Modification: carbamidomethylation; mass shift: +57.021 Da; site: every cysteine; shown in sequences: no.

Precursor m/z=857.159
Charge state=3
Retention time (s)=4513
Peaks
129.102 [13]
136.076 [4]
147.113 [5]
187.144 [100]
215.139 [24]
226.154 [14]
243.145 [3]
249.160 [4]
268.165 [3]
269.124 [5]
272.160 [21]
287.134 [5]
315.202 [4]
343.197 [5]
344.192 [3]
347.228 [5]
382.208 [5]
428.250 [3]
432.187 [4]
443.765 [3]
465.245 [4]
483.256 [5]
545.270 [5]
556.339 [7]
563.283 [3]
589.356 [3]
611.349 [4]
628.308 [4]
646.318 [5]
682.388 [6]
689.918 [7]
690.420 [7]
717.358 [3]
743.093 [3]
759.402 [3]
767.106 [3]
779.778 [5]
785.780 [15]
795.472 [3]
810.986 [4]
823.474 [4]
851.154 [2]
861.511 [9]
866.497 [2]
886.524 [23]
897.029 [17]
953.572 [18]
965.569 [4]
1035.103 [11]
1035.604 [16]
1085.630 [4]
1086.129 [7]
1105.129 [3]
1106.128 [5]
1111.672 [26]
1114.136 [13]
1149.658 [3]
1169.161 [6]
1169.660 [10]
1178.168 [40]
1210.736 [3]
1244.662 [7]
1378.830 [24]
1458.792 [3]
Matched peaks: 187.144 a2, 1178.168 y23(2+), 1111.672 y10, 215.139 b2, 1378.830 y13, 886.524 y8, 272.160 b3, 953.572 y18(2+), 897.029 y17(2+), 1035.604 y19(2+)+i, 785.780 y23(3+), 226.154 int(KP), 129.102 y1-H2O, 1114.136 y21(2+), 1035.103 y19(2+), 1169.660 y23-NH3(2+), 861.511 y16(2+), 556.339 y10(2+), 1086.129 y20(2+)+i, 689.918 y13(2+), 690.420 y13(2+)+i, 1169.161 y23-H2O(2+), 147.113 y1, 646.318 b7-H2O, 269.124 int(ATN-H2O), 287.134 int(ATN), 347.228 y3, 343.197 b4, 382.208 b5-H2O, 483.256 b6-H2O, 1085.630 y20(2+), 810.986 y15(2+), 823.474 y24(3+), 315.202 a4, 136.076 Y immonium, 243.145 int(NK), 759.402 b8-H2O, 1149.658 y22(2+), 268.165 int(PAV), 589.356 y5, 344.192 int(TNK), 1210.736 y11, 443.765 y8(2+), 1458.792 b15, 1105.129 y21-H2O(2+), 851.154 prec-H2O(3+)
Suggested sequence: TIGAGTYLATNKPAVPKPTVLETVK
Posterior probability: 0.99
Chemical formula: C117H197N29O35
Monoisotopic mass: 2568.4527 Da
Matched intensity: 88%
Cleavages seen: 17 of 24
Termini: one end was not made by the enzyme
Residues whose order the peaks leave open: N11-K12, P13-A14, P16-K17, P18-V20, L21-E22, T23-V24

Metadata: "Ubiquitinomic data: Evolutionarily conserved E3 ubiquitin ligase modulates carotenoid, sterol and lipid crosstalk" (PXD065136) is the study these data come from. The sample originates from Phaffia rhodozyma. Sample conditions: strain: CBS 6938; material: cells; time: 12 h culture; extract: K-ε-GG ubiquitin remnant peptide enrichment. The protein sample was treated with trypsin for digestion. MS2 spectra: HCD, acquired on Q Exactive HF-X.